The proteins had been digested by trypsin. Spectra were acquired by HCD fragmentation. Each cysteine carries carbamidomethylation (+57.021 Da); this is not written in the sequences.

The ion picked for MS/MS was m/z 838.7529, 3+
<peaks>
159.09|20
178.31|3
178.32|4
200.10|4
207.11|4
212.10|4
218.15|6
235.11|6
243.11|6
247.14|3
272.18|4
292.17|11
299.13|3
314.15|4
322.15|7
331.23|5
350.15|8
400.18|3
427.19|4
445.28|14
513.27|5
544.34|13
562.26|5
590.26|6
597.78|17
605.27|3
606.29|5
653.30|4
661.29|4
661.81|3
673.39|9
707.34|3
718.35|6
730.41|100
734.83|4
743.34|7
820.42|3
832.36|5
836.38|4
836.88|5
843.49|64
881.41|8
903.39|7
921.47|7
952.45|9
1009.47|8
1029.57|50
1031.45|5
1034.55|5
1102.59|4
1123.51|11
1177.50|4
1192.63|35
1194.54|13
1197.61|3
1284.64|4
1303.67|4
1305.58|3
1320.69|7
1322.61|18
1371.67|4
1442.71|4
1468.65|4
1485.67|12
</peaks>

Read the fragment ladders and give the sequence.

Precursor m/z 838.7529, charge 3+, neutral mass 2513.237 Da.

Series: y; read from: C-terminus; start: water plus a proton (19.018):
y2 218.15: +199.13 = a gap that fits A + K (order open)
y3 331.23: +113.08 = L/I
y4 445.28: +114.05 = N
y5 544.34: +99.06 = V
y6 673.39: +129.05 = E
y7 730.41: +57.02 = G
y8 843.49: +113.08 = L/I
y9 1029.57: +186.08 = W
y10 1192.63: +163.06 = Y
y11 1320.69: +128.06 = Q
Final y -> MH+: 1193.55 = residues left unassigned

With a proton (1.007) as the starting point, the b ladder from the N-terminus reads:
b2 292.17: +291.16 = a gap that fits K + Y (order open)
b(n) 718.35: +426.18 = residues left unassigned
b(n) 881.41: +163.06 = Y
b(n) 952.45: +71.04 = A
b(n) 1009.47: +57.02 = G
b(n) 1123.51: +114.04 = N
b(n) 1194.54: +71.03 = A
b(n) 1322.61: +128.07 = Q
b(n) 1485.67: +163.06 = Y

Reading, N- to C-terminus: [291.16 Da][426.18 Da]YAGNAQYWLGEVNL[199.13 Da] (unresolved stretches are given as masses). Leu and Ile weigh the same, so both are written L.

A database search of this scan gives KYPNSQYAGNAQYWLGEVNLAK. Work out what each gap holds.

The gap of 291.16 is KY, calculated 291.158.
The gap of 426.18 is PNSQ, calculated 426.186.
The gap of 199.13 is AK, calculated 199.132.
Whole peptide: calculated 2513.234 Da, measured 2513.237.

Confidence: 0.99
Explained peaks: 159.09 = immonium W; 200.10 = AQ internal; 207.11 = YA-CO internal; 212.10 = PN internal; 218.15 = y2; 235.11 = YA internal; 243.11 = AGN internal; 292.17 = b2; 299.13 = PNS internal; 314.15 = NAQ internal; 322.15 = YW-CO internal; 331.23 = y3; 350.15 = YW internal; 400.18 = GEVN internal; 427.19 = PNSQ internal; 445.28 = y4; 544.34 = y5; 562.26 = b10²⁺; 590.26 = PNSQY internal; 597.78 = b11²⁺; 653.30 = b12-NH3²⁺; 661.29 = PNSQYA internal; 661.81 = b12²⁺; 673.39 = y6; 718.35 = b6; 730.41 = y7; 734.83 = b13-NH3²⁺; 743.34 = b13²⁺; 836.38 = b14²⁺; 836.88 = b14²⁺ isotope; 843.49 = y8; 881.41 = b7; 952.45 = b8; 1009.47 = b9; 1029.57 = y9; 1123.51 = b10; 1192.63 = y10; 1194.54 = b11; 1303.67 = y11-NH3; 1305.58 = b12-NH3; 1320.69 = y11; 1322.61 = b12; 1468.65 = b13-NH3; 1485.67 = b13